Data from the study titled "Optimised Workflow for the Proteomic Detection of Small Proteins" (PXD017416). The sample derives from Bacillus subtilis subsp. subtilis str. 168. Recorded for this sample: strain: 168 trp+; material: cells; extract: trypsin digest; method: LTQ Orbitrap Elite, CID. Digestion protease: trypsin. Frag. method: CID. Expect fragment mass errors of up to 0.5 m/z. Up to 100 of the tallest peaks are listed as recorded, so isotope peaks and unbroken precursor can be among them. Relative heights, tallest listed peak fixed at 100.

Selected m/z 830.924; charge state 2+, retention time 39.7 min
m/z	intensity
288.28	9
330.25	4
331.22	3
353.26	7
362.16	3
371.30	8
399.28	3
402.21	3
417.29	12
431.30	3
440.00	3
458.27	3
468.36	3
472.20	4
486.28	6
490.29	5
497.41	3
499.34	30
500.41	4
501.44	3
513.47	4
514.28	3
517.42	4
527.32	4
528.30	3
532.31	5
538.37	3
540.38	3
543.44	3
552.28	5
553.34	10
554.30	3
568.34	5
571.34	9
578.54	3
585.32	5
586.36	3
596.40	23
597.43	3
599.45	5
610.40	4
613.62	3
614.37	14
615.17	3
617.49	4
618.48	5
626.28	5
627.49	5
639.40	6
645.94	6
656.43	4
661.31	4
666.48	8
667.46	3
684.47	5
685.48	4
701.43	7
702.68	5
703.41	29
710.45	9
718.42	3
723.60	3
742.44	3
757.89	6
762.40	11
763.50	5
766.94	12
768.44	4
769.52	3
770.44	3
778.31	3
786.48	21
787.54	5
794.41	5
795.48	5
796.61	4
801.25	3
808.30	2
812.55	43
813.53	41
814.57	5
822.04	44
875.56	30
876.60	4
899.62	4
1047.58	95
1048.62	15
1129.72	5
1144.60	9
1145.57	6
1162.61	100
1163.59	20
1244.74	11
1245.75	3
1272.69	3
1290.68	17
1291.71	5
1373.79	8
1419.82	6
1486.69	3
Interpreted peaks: y2+ at 288.28 | y3+ at 417.29 | y4+ at 532.31 | y5+ at 661.31 | y6+ at 762.40 | y7+ at 875.56 | y9+ at 1047.58 | y10+ at 1162.61 | y11+ at 1290.68 | y11++ at 645.94 | y12+ at 1419.82 | y12++ at 710.45 | y13++ at 766.94 | b3+ at 371.30 | b4+ at 499.34 | b5+ at 614.37 | b7+ at 786.48 | b8+ at 899.62 | b10+ at 1129.72 | b11+ at 1244.74 | b12+ at 1373.79 | y3-H2O+ at 399.28 | y10-H2O+ at 1144.60 | y11-H2O+ at 1272.69 | b3-H2O+ at 353.26 | b5-H2O+ at 596.40 | b7-H2O+ at 768.44 | precursor-H2O++ at 822.04 | b4+ isotope at 500.41 | y6+ isotope at 763.50 | b7+ isotope at 787.54 | y7+ isotope at 876.60 | y9+ isotope at 1048.62 | y10+ isotope at 1163.59 | b11+ isotope at 1245.75 | y11+ isotope at 1291.71
Top hit: KLEKN(deam)GDITEDELR
Chance of being right: 99%
Chemical formula: C69H117N19O28 | Intensity explained: 61% | Cleavages seen: 11 of 13 | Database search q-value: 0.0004 | Protein's organism: Bacillus subtilis | Measured neutral mass: 1659.833 Da | Order not shown by the fragments: G6-D7, L13-R14